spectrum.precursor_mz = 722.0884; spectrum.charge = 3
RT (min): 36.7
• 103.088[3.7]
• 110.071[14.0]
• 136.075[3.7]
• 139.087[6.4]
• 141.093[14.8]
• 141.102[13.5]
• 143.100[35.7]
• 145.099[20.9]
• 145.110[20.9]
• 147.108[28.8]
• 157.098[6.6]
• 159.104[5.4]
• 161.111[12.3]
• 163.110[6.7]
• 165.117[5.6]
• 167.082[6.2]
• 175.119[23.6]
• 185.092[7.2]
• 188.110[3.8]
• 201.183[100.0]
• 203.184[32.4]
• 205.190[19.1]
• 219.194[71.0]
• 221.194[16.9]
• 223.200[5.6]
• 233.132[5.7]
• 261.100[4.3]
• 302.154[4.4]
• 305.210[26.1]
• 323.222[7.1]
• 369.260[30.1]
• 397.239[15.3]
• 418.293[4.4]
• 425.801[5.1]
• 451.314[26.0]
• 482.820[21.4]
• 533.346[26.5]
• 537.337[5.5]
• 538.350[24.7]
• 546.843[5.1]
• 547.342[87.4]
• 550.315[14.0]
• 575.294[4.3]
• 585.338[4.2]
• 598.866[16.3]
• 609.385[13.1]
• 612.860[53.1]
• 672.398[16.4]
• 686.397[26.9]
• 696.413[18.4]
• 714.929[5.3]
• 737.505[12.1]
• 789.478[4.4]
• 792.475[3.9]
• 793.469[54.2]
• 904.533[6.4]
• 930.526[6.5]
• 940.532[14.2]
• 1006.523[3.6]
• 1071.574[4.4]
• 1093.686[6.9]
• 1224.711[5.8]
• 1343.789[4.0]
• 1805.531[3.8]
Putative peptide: [+304.2054]-K[+304.2054]LNEMFPSASK[+304.2054]
Certainty: 99%
Close rivals: none
Calculated mass: 2163.2490 Da
Precursor error: -2.6 ppm
Cleavages seen: 10 of 10
Protein: Protein kinase domain-containing protein (PCOR1329_LOCUS54166, A0ABN9V5Q1)
Location: 385-395
Neutral mass: 2163.243 Da
Fragment assignments:
305.21 → cleaved tag
369.26 → b1^2
397.24 → y5^2
425.80 → b2^2
451.31 → y1
482.82 → b3^2
538.35 → y2
547.34 → b4^2
609.39 → y3
612.86 → b5^2
686.40 → b6^2
696.41 → y4
737.51 → b1
793.47 → y5
940.53 → y6
1071.57 → y7
1093.69 → b4
1224.71 → b5

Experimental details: organism=Prorocentrum donghaiense. The sample: material: cells; medium: K medium in filtered seawater (30 psu); itraq mix: 19, 22, 25 and 28 °C, two biological replicates each. Proteolytic enzyme: trypsin. Note that the data were acquired on Q Exactive with HCD fragmentation.